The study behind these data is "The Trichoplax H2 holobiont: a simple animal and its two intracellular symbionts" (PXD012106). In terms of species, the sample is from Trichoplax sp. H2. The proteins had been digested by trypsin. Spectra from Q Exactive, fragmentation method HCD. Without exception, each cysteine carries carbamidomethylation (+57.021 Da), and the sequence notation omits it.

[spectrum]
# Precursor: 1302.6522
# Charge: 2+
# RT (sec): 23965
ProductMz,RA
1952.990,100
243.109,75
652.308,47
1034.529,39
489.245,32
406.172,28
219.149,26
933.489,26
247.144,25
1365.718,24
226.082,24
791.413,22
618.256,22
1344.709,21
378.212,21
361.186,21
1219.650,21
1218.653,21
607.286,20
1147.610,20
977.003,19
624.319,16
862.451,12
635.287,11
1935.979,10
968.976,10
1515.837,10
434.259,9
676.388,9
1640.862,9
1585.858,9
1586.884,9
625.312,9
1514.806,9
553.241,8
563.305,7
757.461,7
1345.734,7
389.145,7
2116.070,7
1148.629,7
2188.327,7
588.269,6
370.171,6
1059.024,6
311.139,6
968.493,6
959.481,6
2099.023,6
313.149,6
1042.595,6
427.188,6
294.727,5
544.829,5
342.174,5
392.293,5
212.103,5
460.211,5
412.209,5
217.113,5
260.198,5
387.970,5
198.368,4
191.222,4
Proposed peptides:
1. FVNQYPNTFQFALTAADIESSLK - almost certain, 99%
Mass error: -0.4 ppm; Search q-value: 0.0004; Protein: Dipeptidase (TRIADDRAFT_63860, B3RVF6); Order taken from the database: F1-V2, P6-T8, F9-Q10, L22-K23
Assigned peaks: 260.20 is y2, 434.26 is y4, 563.31 is y5, 676.39 is y6, 791.41 is y7, 862.45 is y8, 933.49 is y9, 1034.53 is y10, 1147.61 is y11, 1218.65 is y12, 1365.72 is y13, 1640.86 is y15, 1952.99 is y18, 977.00 is y18^2+, 2116.07 is y19, 247.14 is b2, 361.19 is b3, 489.25 is b4, 652.31 is b5, 1935.98 is y18-NH3, 968.49 is y18-NH3^2+, 2099.02 is y19-NH3, 635.29 is b5-NH3, 219.15 is a2, 212.10 is internal-PN, 243.11 is internal-NQ, 313.15 is internal-PNT, 406.17 is internal-NQY, 1219.65 is y12 13C